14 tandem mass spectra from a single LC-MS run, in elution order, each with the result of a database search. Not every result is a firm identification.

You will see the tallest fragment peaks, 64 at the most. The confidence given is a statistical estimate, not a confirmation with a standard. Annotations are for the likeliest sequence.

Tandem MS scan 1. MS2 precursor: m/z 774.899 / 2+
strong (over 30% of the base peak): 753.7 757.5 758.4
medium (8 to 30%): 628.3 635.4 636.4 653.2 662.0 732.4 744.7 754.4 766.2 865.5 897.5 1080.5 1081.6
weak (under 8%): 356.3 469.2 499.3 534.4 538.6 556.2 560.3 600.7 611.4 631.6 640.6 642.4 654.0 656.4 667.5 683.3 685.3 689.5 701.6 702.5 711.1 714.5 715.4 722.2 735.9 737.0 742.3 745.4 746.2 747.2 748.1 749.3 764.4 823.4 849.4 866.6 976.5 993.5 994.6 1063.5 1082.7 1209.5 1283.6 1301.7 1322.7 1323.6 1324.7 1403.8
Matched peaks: y4 = 534.4; y5 +T = 635.4; y6 +E = 764.4; y7 +T = 865.5; y8 +Q = 993.5; y9 +S = 1080.5; y11 +NQ = 1322.7; y11++ = 662.0; b4 = 469.2; b5 +S = 556.2; b11 = 1301.7; y8-NH3 = 976.5; y9-NH3 = 1063.5; b6-NH3 = 667.5; b8-NH3 = 897.5; b11-H2O = 1283.6; a6 = 656.4; parent-H2O++ = 766.2; y7 isotope = 866.6; y9 isotope = 1081.6; y11 isotope = 1323.6
First choice: LLNQSQTETDK[Carbamyl]TK
Match confidence: 85%
Close rivals: anything else (confidence 15%)
Elemental formula: C63H109N19O26 | Share of listed intensity explained: 28% | From protein: Oligopeptide-binding protein OppA (oppA, P24141)

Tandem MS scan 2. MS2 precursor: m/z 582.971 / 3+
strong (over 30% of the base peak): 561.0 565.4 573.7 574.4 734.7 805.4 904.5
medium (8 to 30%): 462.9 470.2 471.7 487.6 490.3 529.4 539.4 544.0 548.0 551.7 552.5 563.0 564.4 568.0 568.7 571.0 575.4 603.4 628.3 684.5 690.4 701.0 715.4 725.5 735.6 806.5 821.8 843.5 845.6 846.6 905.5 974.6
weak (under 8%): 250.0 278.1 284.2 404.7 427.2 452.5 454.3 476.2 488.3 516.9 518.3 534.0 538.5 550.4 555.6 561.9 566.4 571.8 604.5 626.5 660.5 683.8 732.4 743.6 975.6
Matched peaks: y4 = 476.2; y5 +V = 575.4; y6 +D = 690.4; y7 +D = 805.4; y8 +V = 904.5; b3 +[Carbamyl]-RIN = 427.2; b5 +SN = 628.3; b6 +S = 715.4; b7 +K = 843.5; b8++ +V = 471.7; b9++ +D = 529.4; b12++ +DVE = 701.0; b8-H2O++ = 462.9; y7 isotope = 806.5; y8 isotope = 905.5
First choice: [Carbamyl]-RINSNSKVDDVELSK
Match confidence: 75%
Close rivals: anything else (confidence 25%)

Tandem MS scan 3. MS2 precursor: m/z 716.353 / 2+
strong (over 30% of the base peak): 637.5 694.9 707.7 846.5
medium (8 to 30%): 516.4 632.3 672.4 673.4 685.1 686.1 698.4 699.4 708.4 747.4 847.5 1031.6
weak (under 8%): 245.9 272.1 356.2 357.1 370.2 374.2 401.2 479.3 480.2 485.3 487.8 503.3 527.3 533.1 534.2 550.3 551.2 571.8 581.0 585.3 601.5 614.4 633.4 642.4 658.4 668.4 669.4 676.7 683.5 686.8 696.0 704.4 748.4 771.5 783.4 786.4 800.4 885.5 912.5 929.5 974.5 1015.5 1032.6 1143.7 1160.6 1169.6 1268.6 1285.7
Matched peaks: y3 +QVK = 374.2; y4 +E = 503.3; y5 +E = 632.3; y6 +D = 747.4; y7 +V = 846.5; y8 +K = 974.5; y8++ = 487.8; y9 +G = 1031.6; y9++ = 516.4; y10 +E = 1160.6; y11++ +L = 637.5; b2 +[Carbamyl]-DL = 272.1; b3 +E = 401.2; b7 = 800.4; b8 +E = 929.5; b11 +EQV = 1285.7; y3-H2O = 356.2; y4-H2O = 485.3; y5-H2O = 614.4; b6-NH3 = 668.4; b7-NH3 = 783.4; b8-NH3 = 912.5; b10-NH3 = 1169.6; b11-NH3 = 1268.6; parent-H2O++ = 707.7; y5 isotope = 633.4; b6-NH3 isotope = 669.4; y6 isotope = 748.4; y7 isotope = 847.5; y9 isotope = 1032.6
First choice: [Carbamyl]-DLEGKVDEEQVK
Match confidence: 85%
Close rivals: anything else (confidence 15%)
Elemental formula: C59H98N16O25 | Share of listed intensity explained: 54% | From protein: Chaperone protein DnaK (dnaK, P17820)

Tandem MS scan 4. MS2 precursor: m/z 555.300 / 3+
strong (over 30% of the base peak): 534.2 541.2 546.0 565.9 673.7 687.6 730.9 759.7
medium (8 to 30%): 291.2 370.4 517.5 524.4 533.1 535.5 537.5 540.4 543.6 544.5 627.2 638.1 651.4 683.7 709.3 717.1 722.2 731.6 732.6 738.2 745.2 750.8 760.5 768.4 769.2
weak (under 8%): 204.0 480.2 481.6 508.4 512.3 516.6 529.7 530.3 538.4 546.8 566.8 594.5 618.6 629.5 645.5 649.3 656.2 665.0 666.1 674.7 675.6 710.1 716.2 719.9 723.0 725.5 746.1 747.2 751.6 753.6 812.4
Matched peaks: y2 +GK = 204.0; y3 +S = 291.2; y6 +GSV = 534.2; y7 +D = 649.3; y8 +Y = 812.4; y10++ +RI = 541.2; y12++ +GN = 627.2; y13++ +I = 683.7; b6++ = 370.4; b9++ +IYD = 565.9; b10++ +G = 594.5; b11++ +S = 638.1; b12++ +V = 687.6; b13++ +S = 730.9; b14++ +G = 759.7
First choice: [Carbamyl]-VRIGNRIYDGSVSGK
Match confidence: 75%
Close rivals: anything else (confidence 25%)

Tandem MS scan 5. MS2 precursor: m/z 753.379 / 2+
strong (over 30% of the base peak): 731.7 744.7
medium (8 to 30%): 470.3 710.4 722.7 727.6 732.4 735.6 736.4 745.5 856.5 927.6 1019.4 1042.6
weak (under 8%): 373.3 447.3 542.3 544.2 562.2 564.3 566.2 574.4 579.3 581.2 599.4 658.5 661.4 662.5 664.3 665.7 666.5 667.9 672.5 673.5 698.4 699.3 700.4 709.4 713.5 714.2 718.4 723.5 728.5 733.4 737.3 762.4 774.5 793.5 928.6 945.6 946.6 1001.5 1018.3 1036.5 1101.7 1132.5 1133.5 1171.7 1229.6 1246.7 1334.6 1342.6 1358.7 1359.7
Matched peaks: y3 +LLK = 373.3; y4 +P = 470.3; y5 +E = 599.4; y6 +Q = 727.6; y7 +E = 856.5; y8 +A = 927.6; y9 +D = 1042.6; y10 +E = 1171.7; y11 +Y = 1334.6; b4 = 579.3; b8 = 1036.5; b9 +P = 1133.5; b10 +L = 1246.7; b11 +L = 1359.7; y6-H2O = 709.4; y6-NH3 = 710.4; b3-NH3 = 447.3; b4-NH3 = 562.2; b6-NH3 = 762.4; b8-NH3 = 1019.4; b10-NH3 = 1229.6; b11-NH3 = 1342.6; parent-H2O++ = 744.7; y6 isotope = 728.5; y8 isotope = 928.6
First choice: [Carbamyl]-KYEDAEQEPLLK
Match confidence: 85%
Close rivals: anything else (confidence 15%)
Elemental formula: C66H104N16O24 | Share of listed intensity explained: 50% | From protein: Teichoic acid poly(glycerol phosphate) polymerase (tagF, P13485)

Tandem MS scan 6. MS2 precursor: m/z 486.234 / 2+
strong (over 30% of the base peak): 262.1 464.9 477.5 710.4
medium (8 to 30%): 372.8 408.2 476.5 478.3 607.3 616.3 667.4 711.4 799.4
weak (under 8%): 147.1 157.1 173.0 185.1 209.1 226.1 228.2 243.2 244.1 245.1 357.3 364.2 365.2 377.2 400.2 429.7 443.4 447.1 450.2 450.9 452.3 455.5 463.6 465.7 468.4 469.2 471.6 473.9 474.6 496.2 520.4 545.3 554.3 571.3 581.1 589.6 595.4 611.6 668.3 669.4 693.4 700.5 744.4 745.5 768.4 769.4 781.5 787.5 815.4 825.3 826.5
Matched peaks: y1 +K = 147.1; y2 +D = 262.1; y3 +D = 377.2; y5 +MV = 607.3; y6 +H = 744.4; y6++ = 372.8; y7 +A = 815.4; y7++ = 408.2; b1 +[Carbamyl]-L = 157.1; b2 +A = 228.2; b3 +H = 365.2; b4 +M = 496.2; b5 +V = 595.4; b6 +D = 710.4; b7 +D = 825.3; y2-H2O = 244.1; y2-NH3 = 245.1; parent-H2O++ = 477.5; b6 isotope = 711.4
First choice: [Carbamyl]-LAHMVDDK
Match confidence: 85%
Close rivals: anything else (confidence 15%)
Elemental formula: C40H66N12O14S | Share of listed intensity explained: 44% | From protein: DNA-directed RNA polymerase subunit beta (rpoB, P37870)

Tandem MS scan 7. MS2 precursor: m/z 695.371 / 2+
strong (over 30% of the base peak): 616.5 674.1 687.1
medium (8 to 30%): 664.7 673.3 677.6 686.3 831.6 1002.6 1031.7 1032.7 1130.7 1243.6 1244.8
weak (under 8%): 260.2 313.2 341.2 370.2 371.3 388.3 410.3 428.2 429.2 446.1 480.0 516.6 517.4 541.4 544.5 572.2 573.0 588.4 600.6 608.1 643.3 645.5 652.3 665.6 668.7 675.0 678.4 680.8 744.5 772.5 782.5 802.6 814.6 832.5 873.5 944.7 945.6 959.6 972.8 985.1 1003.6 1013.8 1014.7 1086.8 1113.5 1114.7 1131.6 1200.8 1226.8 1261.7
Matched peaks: y2 +LK = 260.2; y3 +Q = 388.3; y5 +AE = 588.4; y6 +R = 744.5; y7 +S = 831.6; y8 +L = 944.7; y9 +S = 1031.7; y10++ +I = 573.0; y11++ +S = 616.5; b7 = 802.6; b8 +A = 873.5; b9 +E = 1002.6; b10 +Q = 1130.7; b11 +L = 1243.6; y3-H2O = 370.2; y7-NH3 = 814.6; y9-NH3 = 1014.7; b3-H2O = 341.2; b4-H2O = 428.2; b5-H2O = 541.4; b10-NH3 = 1113.5; parent-H2O++ = 686.3; y7 isotope = 832.5; y8 isotope = 945.6; b9 isotope = 1003.6; y9 isotope = 1032.7; b10 isotope = 1131.6; b11 isotope = 1244.8
First choice: [Carbamyl]-DSISLSRAEQLK
Match confidence: 90%
Elemental formula: C57H100N18O22 | Share of listed intensity explained: 49% | From protein: Putative dipeptidase YkvY (ykvY, O31689)

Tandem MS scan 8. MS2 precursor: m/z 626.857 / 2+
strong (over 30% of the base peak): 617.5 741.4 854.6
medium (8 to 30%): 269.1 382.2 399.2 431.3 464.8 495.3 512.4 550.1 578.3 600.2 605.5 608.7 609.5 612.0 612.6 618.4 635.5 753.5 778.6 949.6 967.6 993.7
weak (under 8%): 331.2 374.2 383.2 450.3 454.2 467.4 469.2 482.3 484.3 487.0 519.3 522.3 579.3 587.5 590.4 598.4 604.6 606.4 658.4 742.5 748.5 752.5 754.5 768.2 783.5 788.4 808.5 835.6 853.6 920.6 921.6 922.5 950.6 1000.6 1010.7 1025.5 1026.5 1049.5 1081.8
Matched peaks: y3 +NLK = 374.2; y4 +G = 431.3; y5 +F = 578.3; y6 +Y = 741.4; y7 +I = 854.6; y8 +L = 967.6; b3 +[Carbamyl]-KNL = 399.2; b4 +I = 512.4; y8-H2O = 949.6; b2-NH3 = 269.1; b3-NH3 = 382.2; b4-NH3 = 495.3; b5-NH3 = 658.4; parent-H2O++ = 617.5; b3-NH3 isotope = 383.2; y5 isotope = 579.3; y6 isotope = 742.5
First choice: [Carbamyl]-KNLIYFGNLK
Match confidence: 80%
Close rivals: K[Carbamyl]NLIYFGNLK (confidence 10%)
The doubt is over which residue is modified.
From protein: Stress response protein SCP2 (yceC, P81100)

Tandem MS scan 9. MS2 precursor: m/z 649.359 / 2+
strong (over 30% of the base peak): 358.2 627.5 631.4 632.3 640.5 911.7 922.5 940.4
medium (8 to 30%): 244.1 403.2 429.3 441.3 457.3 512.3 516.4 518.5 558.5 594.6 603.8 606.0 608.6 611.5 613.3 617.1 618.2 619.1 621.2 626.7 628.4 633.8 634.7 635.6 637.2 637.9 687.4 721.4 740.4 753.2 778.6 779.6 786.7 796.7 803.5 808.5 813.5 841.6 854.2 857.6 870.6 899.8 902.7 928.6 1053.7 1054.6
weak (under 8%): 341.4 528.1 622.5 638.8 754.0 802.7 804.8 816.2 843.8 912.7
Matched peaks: y2 +PK = 244.1; y3 +N = 358.2; y4 +V = 457.3; y5 +T = 558.5; y6 +E = 687.4; y7 +V = 786.7; y8 +A = 857.6; y8++ = 429.3; y9 +A = 928.6; b5 = 441.3; b6 +A = 512.3; b7 +V = 611.5; b8 +E = 740.4; b9 +T = 841.6; b10 +V = 940.4; b11 +N = 1054.6; y3-NH3 = 341.4; b10-H2O = 922.5; parent-H2O++ = 640.5
First choice: [Carbamyl]-AAALAAVETVNPK
Match confidence: 85%
Close rivals: anything else (confidence 15%)
Elemental formula: C56H96N16O19 | Share of listed intensity explained: 45% | From protein: Probable phosphate butyryltransferase (yqiS, P54530)

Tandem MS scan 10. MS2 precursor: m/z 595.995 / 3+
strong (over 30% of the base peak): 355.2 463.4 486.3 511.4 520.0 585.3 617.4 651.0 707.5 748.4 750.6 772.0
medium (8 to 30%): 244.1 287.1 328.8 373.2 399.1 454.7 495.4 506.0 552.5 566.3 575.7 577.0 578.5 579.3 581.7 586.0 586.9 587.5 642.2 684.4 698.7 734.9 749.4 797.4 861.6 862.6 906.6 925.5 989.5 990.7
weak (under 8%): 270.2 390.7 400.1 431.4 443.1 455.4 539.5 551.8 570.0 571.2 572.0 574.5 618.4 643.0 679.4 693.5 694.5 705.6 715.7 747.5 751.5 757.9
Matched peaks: -
First choice: not identified

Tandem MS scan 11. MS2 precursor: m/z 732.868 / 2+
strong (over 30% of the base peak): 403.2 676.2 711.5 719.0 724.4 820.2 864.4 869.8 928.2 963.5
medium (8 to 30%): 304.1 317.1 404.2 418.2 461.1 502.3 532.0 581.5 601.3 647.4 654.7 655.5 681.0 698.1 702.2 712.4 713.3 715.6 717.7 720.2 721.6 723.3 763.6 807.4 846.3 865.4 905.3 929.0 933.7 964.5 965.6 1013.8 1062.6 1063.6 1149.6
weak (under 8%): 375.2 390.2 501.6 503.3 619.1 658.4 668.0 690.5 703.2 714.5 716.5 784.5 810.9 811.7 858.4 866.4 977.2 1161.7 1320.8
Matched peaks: y3 +RDK = 418.2; y6 +GGD = 647.4; y7 +C[Carbamidomethyl] = 807.4; y8 +G = 864.4; y9 +V = 963.5; y10 +V = 1062.6; y10++ = 532.0; y11 +V = 1161.7; y11++ = 581.5; b2 +[Carbamyl]-LF = 304.1; b3 +V = 403.2; b4 +V = 502.3; b5 +V = 601.3; b6 +G = 658.4; y8-H2O = 846.3; b8-NH3 = 858.4; a3 = 375.2; b3 isotope = 404.2; b4 isotope = 503.3; y8 isotope = 865.4; y9 isotope = 964.5; y10 isotope = 1063.6
First choice: [Carbamyl]-LFVVVGC[Carbamidomethyl]GGDRDK
Match confidence: 80%
Close rivals: anything else (confidence 20%)

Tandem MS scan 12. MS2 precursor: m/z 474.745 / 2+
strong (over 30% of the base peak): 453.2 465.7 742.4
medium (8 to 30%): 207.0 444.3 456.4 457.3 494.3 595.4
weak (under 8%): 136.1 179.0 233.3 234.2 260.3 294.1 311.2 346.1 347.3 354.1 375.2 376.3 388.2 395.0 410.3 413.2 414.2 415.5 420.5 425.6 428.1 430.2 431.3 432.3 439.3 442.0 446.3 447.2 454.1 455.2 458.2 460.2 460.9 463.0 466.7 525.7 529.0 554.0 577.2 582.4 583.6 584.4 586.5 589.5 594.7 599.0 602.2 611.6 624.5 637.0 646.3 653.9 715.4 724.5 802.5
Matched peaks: y2 +SK = 234.2; y4 +FL = 494.3; y5 +T = 595.4; y6 +F = 742.4; b1 +[Carbamyl]-Y = 207.0; b2 +F = 354.1; b3 +T = 455.2; b4 +F = 602.2; b5 +L = 715.4; b6 +S = 802.5; y6-H2O = 724.5; a1 = 179.0; parent-H2O++ = 465.7; imm Y = 136.1
First choice: [Carbamyl]-YFTFLSK
Match confidence: 90%
Elemental formula: C47H65N9O12 | Share of listed intensity explained: 44% | From protein: Tyrosine--tRNA ligase 1 (tyrS1, P22326)

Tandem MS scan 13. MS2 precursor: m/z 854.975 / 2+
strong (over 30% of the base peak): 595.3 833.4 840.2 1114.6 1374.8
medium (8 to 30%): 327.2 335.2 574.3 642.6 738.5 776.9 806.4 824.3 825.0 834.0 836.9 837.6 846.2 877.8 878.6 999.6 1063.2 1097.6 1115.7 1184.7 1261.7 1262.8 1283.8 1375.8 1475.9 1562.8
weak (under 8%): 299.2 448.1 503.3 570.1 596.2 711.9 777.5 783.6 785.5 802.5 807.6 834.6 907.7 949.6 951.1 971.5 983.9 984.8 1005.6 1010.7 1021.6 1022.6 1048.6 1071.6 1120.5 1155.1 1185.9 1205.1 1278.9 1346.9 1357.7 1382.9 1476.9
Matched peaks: y3 +TSK = 335.2; y4 +I = 448.1; y5 +F = 595.3; y7 +ND = 824.3; y8 +F = 971.5; y10 +GR = 1184.7; y11 +V = 1283.8; y11++ = 642.6; y12 +V = 1382.9; y14++ +GI = 776.9; b3 +[Carbamyl]-IGI = 327.2; b7 = 738.5; b9 +FN = 999.6; b10 +D = 1114.6; b11 +F = 1261.7; b12 +I = 1374.8; b13 +T = 1475.9; b14 +S = 1562.8; y7-H2O = 806.4; b10-NH3 = 1097.6; b12-NH3 = 1357.7; a3 = 299.2; parent-H2O++ = 846.2; y5 isotope = 596.2; b10 isotope = 1115.7; b11 isotope = 1262.8; b12 isotope = 1375.8; b13 isotope = 1476.9
First choice: [Carbamyl]-IGIVVGRFNDFITSK
Match confidence: 85%
Close rivals: anything else (confidence 15%)
Elemental formula: C78H125N21O22 | Share of listed intensity explained: 52% | From protein: 6,7-dimethyl-8-ribityllumazine synthase (ribH, P11998)

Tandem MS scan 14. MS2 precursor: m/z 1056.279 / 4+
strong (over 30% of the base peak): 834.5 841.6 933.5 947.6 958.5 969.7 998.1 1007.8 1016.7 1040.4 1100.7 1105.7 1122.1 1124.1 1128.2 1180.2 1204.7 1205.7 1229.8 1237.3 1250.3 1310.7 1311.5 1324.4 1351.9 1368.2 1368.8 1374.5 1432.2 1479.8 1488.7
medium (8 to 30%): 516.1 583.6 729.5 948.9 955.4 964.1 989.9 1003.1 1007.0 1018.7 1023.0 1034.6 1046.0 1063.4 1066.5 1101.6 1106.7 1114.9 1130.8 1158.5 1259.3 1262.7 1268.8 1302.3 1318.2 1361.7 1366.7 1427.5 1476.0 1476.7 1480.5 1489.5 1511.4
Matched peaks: -
First choice: no confident match

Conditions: Sample source (organism): Bacillus subtilis subsp. subtilis str. 168. Experimental condition: strain: 168 trp+; material: cells; extract: Lys-C digest; method: LTQ Orbitrap Elite, CID. Fragment ions were generated by CID. Expect fragment mass errors of up to 0.5 m/z.